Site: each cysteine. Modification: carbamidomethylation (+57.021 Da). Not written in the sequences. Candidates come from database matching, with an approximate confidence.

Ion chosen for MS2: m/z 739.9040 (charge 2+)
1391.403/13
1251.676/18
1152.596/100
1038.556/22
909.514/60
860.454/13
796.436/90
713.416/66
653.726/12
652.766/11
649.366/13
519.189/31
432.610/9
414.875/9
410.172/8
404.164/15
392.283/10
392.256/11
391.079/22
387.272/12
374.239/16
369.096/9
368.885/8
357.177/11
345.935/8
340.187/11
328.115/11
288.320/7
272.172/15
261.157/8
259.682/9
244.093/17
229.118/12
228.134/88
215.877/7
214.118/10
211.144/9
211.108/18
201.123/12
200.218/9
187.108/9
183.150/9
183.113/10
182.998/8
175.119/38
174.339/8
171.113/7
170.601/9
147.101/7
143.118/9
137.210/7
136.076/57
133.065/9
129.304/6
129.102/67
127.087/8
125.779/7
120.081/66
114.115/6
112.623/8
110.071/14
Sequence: INVNEIFFDLVR
Est. probability: 99%
Modified residues: none
Chemical formula: C69H107N17O19
Calculated mass: 1477.7929 Da
Intensity explained: 50%
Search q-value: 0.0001
Protein: small monomeric GTPase (G4VE67)
Peak identities: 175.119 y1 | 387.272 y3 | 649.366 y5 | 796.436 y6 | 909.514 y7 | 1038.556 y8 | 1152.596 y9 | 1251.676 y10 | 228.134 b2 | 211.108 b2-17 | 201.123 internal DL-28 | 214.118 internal NV | 229.118 internal DL | 244.093 internal NE | 261.157 internal IF | 357.177 internal NEI | 410.172 internal FFD | 120.081 F immonium

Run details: The analysed material came from Schistosoma mansoni. Sample details: material: esophageal fragment; time: adult, 45 days after mouse infection. Protein cleavage by trypsin.